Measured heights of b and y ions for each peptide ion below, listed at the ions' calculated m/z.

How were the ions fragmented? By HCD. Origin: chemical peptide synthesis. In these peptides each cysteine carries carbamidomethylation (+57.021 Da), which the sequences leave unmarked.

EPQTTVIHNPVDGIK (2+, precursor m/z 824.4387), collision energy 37
147.113=42 = y1
227.103=7 = b2
260.197=7 = y2
317.218=42 = y3
355.161=6 = b3
432.245=27 = y4
440.238=4 = y8^2
531.314=5 = y5
628.366=100 = y6
656.325=4 = b6
742.409=45 = y7
751.386=6 = b14^2
759.917=4 = y14^2
879.468=43 = y8
992.552=26 = y9
1091.621=15 = y10
1192.668=13 = y11
1293.716=7 = y12
1421.775=5 = y13

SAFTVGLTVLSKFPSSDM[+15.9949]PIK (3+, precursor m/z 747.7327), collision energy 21
159.076=11 = b2
306.145=11 = b3
407.193=11 = b4
445.718=22 = y8^2
506.261=14 = b5
602.850=15 = b12^2
626.816=7 = y11^2
676.366=14 = b7
732.892=7 = y13^2
783.416=14 = y14^2
839.958=11 = y15^2
868.469=100 = y16^2
890.429=45 = y8
918.003=28 = y17^2
968.527=51 = y18^2
1037.497=8 = y9
1042.061=23 = y19^2

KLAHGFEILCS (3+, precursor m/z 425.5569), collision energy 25
106.050=33 = y1
266.081=26 = y2
327.690=2 = b6^2
392.211=19 = b7^2
448.753=100 = b8^2
450.282=2 = b4
505.295=80 = b9^2
585.310=14 = b10^2
783.415=14 = b7
896.499=42 = b8
1009.583=11 = b9

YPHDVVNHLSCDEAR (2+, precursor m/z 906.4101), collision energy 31
175.119=23 = y1
246.156=23 = y2
375.199=24 = y3
398.182=15 = b3
513.209=13 = b4
612.278=7 = b5
650.309=6 = y11^2
707.823=7 = y12^2
737.288=36 = y6
776.352=100 = y13^2
824.878=32 = y14^2
825.389=26 = b7
850.372=26 = y7
987.431=31 = y8
1075.532=6 = b9
1101.474=44 = y9
1200.543=39 = y10
1299.611=29 = y11
1414.638=28 = y12
1551.697=15 = y13

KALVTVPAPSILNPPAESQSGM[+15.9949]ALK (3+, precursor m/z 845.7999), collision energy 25
147.113=3 = y1
260.197=1 = y2
331.234=2 = y3
412.292=4 = b4
439.279=2 = b9^2
482.795=2 = b10^2
513.340=3 = b5
535.291=1 = y5
539.337=6 = b11^2
567.777=4 = y11^2
595.879=6 = b12^2
612.408=19 = b6
616.303=100 = y12^2
622.323=3 = y6
652.900=3 = b13^2
673.324=10 = y13^2
701.427=2 = b14^2
780.498=10 = b8
837.413=9 = y8
878.451=2 = y17^2
962.496=4 = y19^2
964.583=9 = b10
966.456=3 = y9
1037.493=2 = y10
1077.667=12 = b11
1134.546=19 = y11
1190.751=8 = b12
1231.599=35 = y12
1304.794=21 = b13
1345.642=7 = y13

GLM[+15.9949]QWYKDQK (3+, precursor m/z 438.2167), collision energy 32
147.113=80 = y1
171.113=81 = b2
259.650=2 = y4^2
275.171=100 = y2
318.148=9 = b3
341.182=11 = y5^2
390.198=66 = y3
498.251=11 = y7^2
518.293=60 = y4
571.769=90 = y8^2
681.357=71 = y5
867.436=76 = y6
995.495=4 = y7

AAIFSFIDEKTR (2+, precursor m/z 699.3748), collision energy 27
143.081=7 = b2
175.119=5 = y1
256.166=60 = b3
276.167=7 = y2
381.211=1 = y6^2
403.234=10 = b4
404.262=9 = y3
454.745=7 = y7^2
490.266=10 = b5
498.261=20 = y8^2
533.304=19 = y4
571.796=77 = y9^2
628.338=56 = y10^2
637.334=7 = b6
648.331=38 = y5
663.856=15 = y11^2
750.419=3 = b7
761.415=45 = y6
865.445=2 = b8
908.484=50 = y7
994.488=1 = b9
995.516=100 = y8
1142.584=71 = y9
1223.631=1 = b11
1255.668=7 = y10
1326.705=1 = y11

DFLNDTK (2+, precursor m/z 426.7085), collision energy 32
147.113=29 = y1
248.160=73 = y2
263.103=24 = b2
363.187=21 = y3
477.230=55 = y4
590.314=100 = y5
737.383=2 = y6